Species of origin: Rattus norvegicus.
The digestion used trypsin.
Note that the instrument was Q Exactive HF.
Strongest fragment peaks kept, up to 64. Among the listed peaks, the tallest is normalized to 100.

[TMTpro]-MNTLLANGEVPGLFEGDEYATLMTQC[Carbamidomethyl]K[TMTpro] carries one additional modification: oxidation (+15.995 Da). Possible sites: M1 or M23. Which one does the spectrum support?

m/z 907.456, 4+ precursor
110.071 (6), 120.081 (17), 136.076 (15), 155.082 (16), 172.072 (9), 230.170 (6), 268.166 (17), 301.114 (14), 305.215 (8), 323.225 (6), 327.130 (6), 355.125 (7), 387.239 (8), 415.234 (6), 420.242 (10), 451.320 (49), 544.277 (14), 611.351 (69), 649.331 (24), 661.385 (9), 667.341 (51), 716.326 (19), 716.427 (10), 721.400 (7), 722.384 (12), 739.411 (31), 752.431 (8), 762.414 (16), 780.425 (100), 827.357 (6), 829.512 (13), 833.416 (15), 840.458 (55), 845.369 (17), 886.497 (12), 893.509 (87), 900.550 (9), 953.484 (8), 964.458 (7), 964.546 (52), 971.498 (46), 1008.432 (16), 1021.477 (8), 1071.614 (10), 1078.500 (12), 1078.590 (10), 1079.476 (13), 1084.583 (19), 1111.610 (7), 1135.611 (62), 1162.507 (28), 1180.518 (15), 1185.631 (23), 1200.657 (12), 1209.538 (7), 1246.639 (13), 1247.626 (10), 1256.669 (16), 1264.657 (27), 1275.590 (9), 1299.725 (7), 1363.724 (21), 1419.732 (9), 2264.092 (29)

Compatible with b4 at 780.425, b5 at 893.509 and b8 at 1135.611: M1. Not compatible: M23. The modification lies on M1, hence [TMTpro]-M[Oxidation]NTLLANGEVPGLFEGDEYATLMTQC[Carbamidomethyl]K[TMTpro].

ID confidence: 99%
Peak annotations:
451.320 y1 +K[TMTpro]
611.351 y2 +C[Carbamidomethyl]
739.411 y3 +Q
840.458 y4 +T
971.498 y5 +M
1084.583 y6 +L
1185.631 y7 +T
1256.669 y8 +A
1419.732 y9 +Y
2264.092 y17
667.341 b3 +[TMTpro]-M[Oxidation]NT
780.425 b4 +L
893.509 b5 +L
964.546 b6 +A
1078.590 b7 +N
1135.611 b8 +G
1264.657 b9 +E
1363.724 b10 +V
721.400 y3-H2O
722.384 y3-NH3
953.484 y5-H2O
649.331 b3-H2O
716.427 b4-CH4SO
762.414 b4-H2O
829.512 b5-CH4SO
900.550 b6-CH4SO
1071.614 b8-CH4SO
1200.657 b9-CH4SO
1246.639 b9-H2O
1247.626 b9-NH3
1299.725 b10-CH4SO
752.431 a4
155.082 int. PG
172.072 int. NG
268.166 int. PGL
301.114 int. NGE
415.234 int. PGLF
544.277 int. PGLFE
120.081 imm(F)
136.076 imm(Y)
305.215 cleaved tag